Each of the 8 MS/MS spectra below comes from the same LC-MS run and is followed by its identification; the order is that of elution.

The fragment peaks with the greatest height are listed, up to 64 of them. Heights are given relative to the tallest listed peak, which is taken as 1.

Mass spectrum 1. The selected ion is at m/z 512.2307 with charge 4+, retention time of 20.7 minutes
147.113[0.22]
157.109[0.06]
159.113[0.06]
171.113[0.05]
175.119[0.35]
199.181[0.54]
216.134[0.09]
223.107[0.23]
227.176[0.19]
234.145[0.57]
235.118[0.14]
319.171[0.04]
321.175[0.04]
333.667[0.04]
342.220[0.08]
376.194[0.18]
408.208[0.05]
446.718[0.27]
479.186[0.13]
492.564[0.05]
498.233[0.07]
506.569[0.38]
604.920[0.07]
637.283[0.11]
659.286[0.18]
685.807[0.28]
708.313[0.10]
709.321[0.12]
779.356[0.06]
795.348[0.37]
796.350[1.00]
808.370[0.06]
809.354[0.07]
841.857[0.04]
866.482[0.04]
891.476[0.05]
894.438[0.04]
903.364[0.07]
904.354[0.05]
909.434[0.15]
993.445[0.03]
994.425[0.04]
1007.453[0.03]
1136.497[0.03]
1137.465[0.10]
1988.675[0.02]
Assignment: MDDKSVPHEDYRSHDSK (prob. 99%)
Calculated mass: 2044.8909 Da; Precursor neutral mass: 2044.894 Da; Order not shown by the fragments: M1-V6, Y11-D15
Interpreted peaks:
- 147.11: y1
- 234.15: y2
- 446.72: y7++
- 1007.45: y8
- 1136.50: y9
- 637.28: y10++
- 685.81: y11++
- 604.92: b15+++
- 216.13: y2-H2O
- 479.19: int PHED
Likely also present: LLSGNESSSK (2+, m/z 511.26): b2 227.18, y3 321.18, y4 408.21, y7 708.31, y8 795.35

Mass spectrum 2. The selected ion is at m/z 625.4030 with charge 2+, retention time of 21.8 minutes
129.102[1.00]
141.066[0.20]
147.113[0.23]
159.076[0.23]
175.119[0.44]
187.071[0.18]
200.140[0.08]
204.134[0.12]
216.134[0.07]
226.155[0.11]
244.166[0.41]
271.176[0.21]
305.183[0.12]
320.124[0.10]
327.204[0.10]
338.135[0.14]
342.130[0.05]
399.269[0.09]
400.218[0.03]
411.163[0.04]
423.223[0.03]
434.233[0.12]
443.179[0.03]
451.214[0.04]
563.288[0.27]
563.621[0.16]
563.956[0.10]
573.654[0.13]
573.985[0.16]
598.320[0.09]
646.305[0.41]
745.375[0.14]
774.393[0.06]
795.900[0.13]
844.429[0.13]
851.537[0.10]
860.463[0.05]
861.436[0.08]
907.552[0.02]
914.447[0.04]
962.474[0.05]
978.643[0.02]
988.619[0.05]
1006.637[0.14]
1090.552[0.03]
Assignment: KAAKPSVPKVPK (prob. 90%)
Calculated mass: 1248.7918 Da; Precursor neutral mass: 1248.791 Da; Order not shown by the fragments: K1-A2, P5-V10
Interpreted peaks:
- 147.11: y1
- 244.17: y2
- 851.54: y8
- 200.14: b2
- 271.18: b3
- 399.27: b4
- 1006.64: b10
- 129.10: y1-H2O
- 226.16: y2-H2O
- 988.62: b10-H2O
- 978.64: a10
Likely also present: ADPTKGVDQTSKPDETGK (3+, m/z 625.31): b2 187.07, y2 204.13, y3 305.18, y6 646.31, y8 861.44, y9 962.47

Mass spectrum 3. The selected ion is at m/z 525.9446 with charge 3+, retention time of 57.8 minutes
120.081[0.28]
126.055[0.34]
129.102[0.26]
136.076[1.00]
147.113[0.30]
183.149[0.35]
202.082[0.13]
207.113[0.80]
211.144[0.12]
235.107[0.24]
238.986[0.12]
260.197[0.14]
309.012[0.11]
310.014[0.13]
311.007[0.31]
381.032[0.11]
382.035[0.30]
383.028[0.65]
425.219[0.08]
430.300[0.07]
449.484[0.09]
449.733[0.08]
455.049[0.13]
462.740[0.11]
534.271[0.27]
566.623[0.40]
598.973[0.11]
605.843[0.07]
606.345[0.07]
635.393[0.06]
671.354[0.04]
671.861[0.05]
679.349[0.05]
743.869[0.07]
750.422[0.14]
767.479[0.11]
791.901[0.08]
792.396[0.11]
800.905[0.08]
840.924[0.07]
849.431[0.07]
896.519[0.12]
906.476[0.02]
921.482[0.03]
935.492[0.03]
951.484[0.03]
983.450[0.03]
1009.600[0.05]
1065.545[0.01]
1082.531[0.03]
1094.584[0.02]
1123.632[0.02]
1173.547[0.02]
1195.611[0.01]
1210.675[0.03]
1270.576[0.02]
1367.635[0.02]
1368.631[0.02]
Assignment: AYMSNLESHLAVLK (prob. 99%)
Calculated mass: 1574.8127 Da; Precursor neutral mass: 1574.812 Da; Order not shown by the fragments: A1-Y2, S8-L10, A11-V12
Interpreted peaks:
- 147.11: y1
- 260.20: y2
- 430.30: y4
- 767.48: y7
- 896.52: y8
- 1009.60: y9
- 1123.63: y10
- 1210.68: y11
- 605.84: y11++
- 671.35: y12++
- 235.11: b2
- 129.10: y1-H2O
- 207.11: a2
- 136.08: imm. Y
- 606.35: y11++ M+1
- 671.86: y12++ M+1

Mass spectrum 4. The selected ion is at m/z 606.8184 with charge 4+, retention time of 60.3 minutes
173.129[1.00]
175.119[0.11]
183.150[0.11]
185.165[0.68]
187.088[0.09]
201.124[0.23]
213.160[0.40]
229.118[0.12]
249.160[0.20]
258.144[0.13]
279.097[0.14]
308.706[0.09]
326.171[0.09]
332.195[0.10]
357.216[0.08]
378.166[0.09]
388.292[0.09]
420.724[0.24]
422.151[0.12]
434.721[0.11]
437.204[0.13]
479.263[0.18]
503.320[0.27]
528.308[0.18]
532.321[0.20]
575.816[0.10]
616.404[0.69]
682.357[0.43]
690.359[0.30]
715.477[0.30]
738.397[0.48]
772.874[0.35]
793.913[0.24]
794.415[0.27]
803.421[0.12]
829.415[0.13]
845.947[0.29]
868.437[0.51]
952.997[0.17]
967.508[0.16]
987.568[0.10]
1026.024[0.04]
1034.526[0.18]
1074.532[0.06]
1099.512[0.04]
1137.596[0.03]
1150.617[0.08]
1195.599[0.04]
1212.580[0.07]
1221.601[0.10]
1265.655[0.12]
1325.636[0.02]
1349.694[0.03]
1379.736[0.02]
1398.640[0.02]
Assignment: SIGVYDVVELKFAENRANGQSK (prob. 90%)
Calculated mass: 2423.2445 Da; Precursor neutral mass: 2423.244 Da; Order not shown by the fragments: S1-I2, D6-V7, V8-L10, A13-K22
Interpreted peaks:
- 1074.53: y10
- 1221.60: y11
- 1349.69: y12
- 845.95: y15++
- 953.00: y17++
- 1034.53: y18++
- 201.12: b2
- 258.14: b3
- 357.22: b4
- 1026.02: y18-NH3++
- 173.13: a2
- 378.17: int VYD

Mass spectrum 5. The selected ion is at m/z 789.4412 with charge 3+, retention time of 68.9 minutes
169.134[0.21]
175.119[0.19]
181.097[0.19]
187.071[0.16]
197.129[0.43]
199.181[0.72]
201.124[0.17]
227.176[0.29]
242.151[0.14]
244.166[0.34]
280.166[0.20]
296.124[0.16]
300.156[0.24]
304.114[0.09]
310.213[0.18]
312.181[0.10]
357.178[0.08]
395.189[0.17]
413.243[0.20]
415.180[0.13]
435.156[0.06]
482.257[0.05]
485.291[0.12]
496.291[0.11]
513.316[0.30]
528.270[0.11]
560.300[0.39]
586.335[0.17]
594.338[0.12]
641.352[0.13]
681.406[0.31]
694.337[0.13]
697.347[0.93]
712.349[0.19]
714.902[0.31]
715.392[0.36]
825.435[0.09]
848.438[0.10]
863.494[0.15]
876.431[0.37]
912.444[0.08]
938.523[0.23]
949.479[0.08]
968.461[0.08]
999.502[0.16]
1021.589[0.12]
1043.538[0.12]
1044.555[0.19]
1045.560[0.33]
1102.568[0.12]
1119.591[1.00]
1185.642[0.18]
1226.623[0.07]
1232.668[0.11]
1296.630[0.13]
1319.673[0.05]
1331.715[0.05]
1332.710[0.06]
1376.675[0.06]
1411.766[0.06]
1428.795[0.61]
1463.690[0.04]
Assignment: LIGELDPTVPVIPNNSIHNVPK (prob. 90%)
Calculated mass: 2365.3005 Da; Precursor neutral mass: 2365.302 Da; Order not shown by the fragments: G3-E4, L5-D6, P7-V9, P10-V11, P13-I17, H18-V20, P21-K22
Interpreted peaks:
- 244.17: y2
- 594.34: y5
- 1119.59: y10
- 560.30: y10++
- 1232.67: y11
- 1428.80: y13
- 714.90: y13++
- 863.49: y16++
- 227.18: b2
- 413.24: b4
- 641.35: b6
- 938.52: b9
- 1102.57: y10-NH3
- 1411.77: y13-NH3
- 199.18: a2
- 300.16: int IGE
- 310.21: int PVI

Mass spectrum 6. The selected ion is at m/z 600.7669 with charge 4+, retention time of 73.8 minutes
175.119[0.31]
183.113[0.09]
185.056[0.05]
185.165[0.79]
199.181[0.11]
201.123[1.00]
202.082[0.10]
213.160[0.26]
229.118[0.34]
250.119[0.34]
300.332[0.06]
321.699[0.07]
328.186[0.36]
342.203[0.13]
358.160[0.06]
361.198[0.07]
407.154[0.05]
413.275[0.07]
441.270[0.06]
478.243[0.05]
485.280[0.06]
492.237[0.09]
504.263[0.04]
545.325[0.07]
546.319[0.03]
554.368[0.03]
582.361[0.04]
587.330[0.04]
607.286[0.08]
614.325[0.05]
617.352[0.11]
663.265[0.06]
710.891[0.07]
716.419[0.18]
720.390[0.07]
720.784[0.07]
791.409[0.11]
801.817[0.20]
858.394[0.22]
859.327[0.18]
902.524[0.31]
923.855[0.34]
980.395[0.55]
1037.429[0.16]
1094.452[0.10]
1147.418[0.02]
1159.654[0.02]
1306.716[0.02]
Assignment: VLDILEDYCM(+15.99)WRNYEYCR (prob. 90%)
Calculated mass: 2399.0385 Da; Precursor neutral mass: 2399.038 Da; Order not shown by the fragments: V1-L2, Y8-C17
Interpreted peaks:
- 175.12: y1
- 801.82: y11++
- 859.33: y12++
- 923.86: y13++
- 980.40: y14++
- 1094.45: y16++
- 213.16: b2
- 328.19: b3
- 441.27: b4
- 185.17: a2
- 413.28: a4
- 201.12: int LD-CO
- 229.12: int LD
- 342.20: int LDI
- 358.16: int LED
- 407.15: int NYE

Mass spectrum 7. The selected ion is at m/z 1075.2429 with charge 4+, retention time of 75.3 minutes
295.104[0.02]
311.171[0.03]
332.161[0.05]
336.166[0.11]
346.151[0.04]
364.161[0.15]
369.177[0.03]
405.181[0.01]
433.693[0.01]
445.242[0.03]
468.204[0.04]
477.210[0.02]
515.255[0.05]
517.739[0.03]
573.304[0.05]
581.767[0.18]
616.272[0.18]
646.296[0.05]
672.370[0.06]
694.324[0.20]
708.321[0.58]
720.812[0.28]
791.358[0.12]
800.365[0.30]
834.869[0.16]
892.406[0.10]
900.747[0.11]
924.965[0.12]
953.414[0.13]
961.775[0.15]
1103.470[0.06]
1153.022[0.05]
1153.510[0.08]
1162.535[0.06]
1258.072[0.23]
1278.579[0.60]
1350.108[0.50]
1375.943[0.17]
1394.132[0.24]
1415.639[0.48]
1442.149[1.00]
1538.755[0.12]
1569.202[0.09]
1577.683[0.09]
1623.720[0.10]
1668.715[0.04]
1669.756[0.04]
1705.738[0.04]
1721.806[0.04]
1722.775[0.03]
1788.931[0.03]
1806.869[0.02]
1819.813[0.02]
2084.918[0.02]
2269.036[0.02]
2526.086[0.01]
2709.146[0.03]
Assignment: RSAAEMYGSVPEHPSPSPLLSSSFDLDYDFQRDYYDR (prob. 90%)
Calculated mass: 4296.9335 Da; Precursor neutral mass: 4296.942 Da; Order not shown by the fragments: R1-E5, P11-E12, P14-S15, P16-S17, P18-D25, L26-D27, Y28-D29, F30-D33, Y34-R37
Interpreted peaks:
- 616.27: y4
- 1162.54: y8
- 581.77: y8++
- 720.81: y10++
- 1668.72: y12
- 834.87: y12++
- 1258.07: y20++
- 1350.11: y22++
- 1442.15: y24++
- 961.78: y24+++
- 1623.72: y27++
- 515.26: b5
- 646.30: b6
- 405.18: b7++
- 433.69: b8++
- 953.41: b9
- 477.21: b9++
- 1278.58: b12
- 1415.64: b13
- 708.32: b13++
- 800.37: b15++
- 892.41: b17++
- 791.36: b7-H2O
- 468.20: b9-H2O++
- 517.74: b10-H2O++
- 346.15: int PEH-H2O
- 364.16: int PEH
- 369.18: int PSPS

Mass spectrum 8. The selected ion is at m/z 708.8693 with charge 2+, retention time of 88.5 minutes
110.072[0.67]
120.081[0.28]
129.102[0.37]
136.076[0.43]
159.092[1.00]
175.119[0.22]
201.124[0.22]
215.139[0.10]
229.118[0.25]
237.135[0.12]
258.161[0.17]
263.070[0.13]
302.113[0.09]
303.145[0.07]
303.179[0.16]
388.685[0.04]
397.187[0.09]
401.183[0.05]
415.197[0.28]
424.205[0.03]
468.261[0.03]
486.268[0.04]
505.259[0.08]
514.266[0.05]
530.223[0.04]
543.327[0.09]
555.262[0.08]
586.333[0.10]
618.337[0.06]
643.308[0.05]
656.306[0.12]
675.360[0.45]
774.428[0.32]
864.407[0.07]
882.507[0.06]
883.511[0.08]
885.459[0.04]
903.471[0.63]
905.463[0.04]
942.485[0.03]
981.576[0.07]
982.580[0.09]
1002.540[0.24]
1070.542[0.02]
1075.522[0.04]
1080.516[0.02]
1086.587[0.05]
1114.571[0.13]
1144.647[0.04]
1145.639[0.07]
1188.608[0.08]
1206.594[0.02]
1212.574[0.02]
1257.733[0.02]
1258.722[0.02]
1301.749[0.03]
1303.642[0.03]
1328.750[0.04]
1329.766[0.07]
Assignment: LDWVEVGLQVCR (prob. 99%)
Calculated mass: 1415.7231 Da; Precursor neutral mass: 1415.724 Da; Order not shown by the fragments: Q9-C11
Interpreted peaks:
- 175.12: y1
- 505.26: y4
- 618.34: y5
- 675.36: y6
- 774.43: y7
- 903.47: y8
- 1002.54: y9
- 1188.61: y10
- 1303.64: y11
- 229.12: b2
- 415.20: b3
- 514.27: b4
- 643.31: b5
- 885.46: y8-H2O
- 397.19: b3-H2O
- 201.12: a2
- 486.27: a4
- 302.11: int DW
- 401.18: int DWV
- 530.22: int DWVE
- 159.09: imm. W

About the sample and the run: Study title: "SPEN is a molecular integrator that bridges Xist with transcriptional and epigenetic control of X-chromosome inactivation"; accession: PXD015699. The sample material stems from Mus musculus. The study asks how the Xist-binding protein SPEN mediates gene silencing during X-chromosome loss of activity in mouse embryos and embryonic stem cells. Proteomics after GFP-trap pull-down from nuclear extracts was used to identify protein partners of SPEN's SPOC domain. Nuclear extracts from 50 million cells, sonication and Benzonase digestion, overnight GFP-trap magnetic agarose immunoprecipitation, five washes. Enzyme used for proteolysis: trypsin. Spectra were acquired by HCD fragmentation; the instrument was Q Exactive HF-X.